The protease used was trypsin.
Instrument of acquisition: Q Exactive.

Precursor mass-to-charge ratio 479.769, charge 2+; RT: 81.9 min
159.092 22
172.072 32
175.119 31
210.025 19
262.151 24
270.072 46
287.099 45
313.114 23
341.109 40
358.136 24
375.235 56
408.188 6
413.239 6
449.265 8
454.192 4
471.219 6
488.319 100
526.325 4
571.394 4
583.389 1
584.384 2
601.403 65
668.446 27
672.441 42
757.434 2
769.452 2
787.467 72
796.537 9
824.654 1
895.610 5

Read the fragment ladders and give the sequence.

Precursor m/z 479.769 at 2+ works out to 957.523 Da neutral mass.

We read the y series from the C-terminus, starting from water plus a proton (19.018):
y1 175.119: +156.101 = R
y2 262.151: +87.032 = S
y3 375.235: +113.084 = L/I
y4 488.319: +113.084 = L/I
y5 601.403: +113.084 = L/I
y6 672.441: +71.038 = A
y7 787.467: +115.026 = D
Last y ion to MH+: 171.06 = a gap that fits G + N (order open)

b series, N-terminal residue first, counted from a proton (1.007):
b(n) 172.072: +171.065 = a gap that fits G + N (order open)
b(n) 287.099: +115.027 = D
b(n) 358.136: +71.037 = A
b(n) 471.219: +113.083 = L/I

Partial sequence: <171.065>DALLLSR. L = Leu or Ile.

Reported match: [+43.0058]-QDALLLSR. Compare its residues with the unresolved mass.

- [+43.0058]-Q: calculated 171.064, observed 171.065
Peptide mass: 957.524 Da (calculated).

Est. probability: 85%
Peaks accounted for:
172.07 b1
175.12 y1
262.15 y2
270.07 b2-17
287.10 b2
341.11 b3-17
358.14 b3
375.24 y3
413.24 int DALL
454.19 b4-17
471.22 b4
488.32 y4
583.39 y5-18
601.40 y5
672.44 y6
769.45 y7-18
787.47 y7